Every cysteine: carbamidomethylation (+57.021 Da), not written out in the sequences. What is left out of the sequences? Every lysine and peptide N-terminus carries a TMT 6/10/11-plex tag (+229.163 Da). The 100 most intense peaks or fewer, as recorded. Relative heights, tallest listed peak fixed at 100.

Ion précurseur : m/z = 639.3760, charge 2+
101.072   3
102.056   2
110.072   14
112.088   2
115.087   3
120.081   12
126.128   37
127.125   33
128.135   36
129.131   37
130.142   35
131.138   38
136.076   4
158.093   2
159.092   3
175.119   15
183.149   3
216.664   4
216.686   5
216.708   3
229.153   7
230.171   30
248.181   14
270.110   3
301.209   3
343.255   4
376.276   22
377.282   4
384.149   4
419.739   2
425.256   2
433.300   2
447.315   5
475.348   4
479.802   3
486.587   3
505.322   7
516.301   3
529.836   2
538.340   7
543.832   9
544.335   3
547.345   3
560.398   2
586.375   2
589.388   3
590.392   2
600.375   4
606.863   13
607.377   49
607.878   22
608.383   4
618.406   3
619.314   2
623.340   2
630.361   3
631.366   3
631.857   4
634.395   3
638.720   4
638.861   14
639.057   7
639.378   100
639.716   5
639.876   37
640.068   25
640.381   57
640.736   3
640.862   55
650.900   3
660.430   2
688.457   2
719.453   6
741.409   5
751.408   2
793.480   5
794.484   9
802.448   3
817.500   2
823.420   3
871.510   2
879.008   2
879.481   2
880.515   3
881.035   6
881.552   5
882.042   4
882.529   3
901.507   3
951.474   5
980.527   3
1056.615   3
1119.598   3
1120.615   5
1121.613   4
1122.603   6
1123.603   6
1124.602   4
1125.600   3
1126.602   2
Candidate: FVAIGPSTTR (90%)
PTMs: only the fixed ones; Molecular formula: C55[13C]4H97N14[15N]O16; Explained intensity: 49%; Cleavages seen: 5 of 9; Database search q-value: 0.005; Order not shown by the fragments: G5-T9
Annotated peaks: 175.119 (y1), 802.448 (y8), 901.507 (y9), 547.345 (b3), 660.430 (b4), 158.093 (y1-NH3), 630.361 (prec-H2O²⁺), 639.378 (prec²⁺), 112.088 (imm(R-NH3)), 120.081 (imm(F)), 230.171 (whole tag), 126.128 (reporter), 127.125 (reporter), 128.135 (reporter), 129.131 (reporter), 130.142 (reporter), 131.138 (reporter), 639.876 (prec²⁺+i), 640.381 (prec²⁺+2i)

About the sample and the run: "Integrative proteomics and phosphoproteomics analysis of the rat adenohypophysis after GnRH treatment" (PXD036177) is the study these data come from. The sample under study is from Rattus norvegicus. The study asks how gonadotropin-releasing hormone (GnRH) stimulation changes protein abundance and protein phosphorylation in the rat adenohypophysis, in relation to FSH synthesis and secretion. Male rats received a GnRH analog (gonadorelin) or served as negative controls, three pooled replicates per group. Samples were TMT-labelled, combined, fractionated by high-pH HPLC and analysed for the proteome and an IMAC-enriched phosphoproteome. Sample details: material: adenohypophysis; multiplexed conditions: negative control and GnRH (gonadorelin) treated. Digestion was done with trypsin. The spectra come from Q Exactive HF, and fragmentation was by HCD.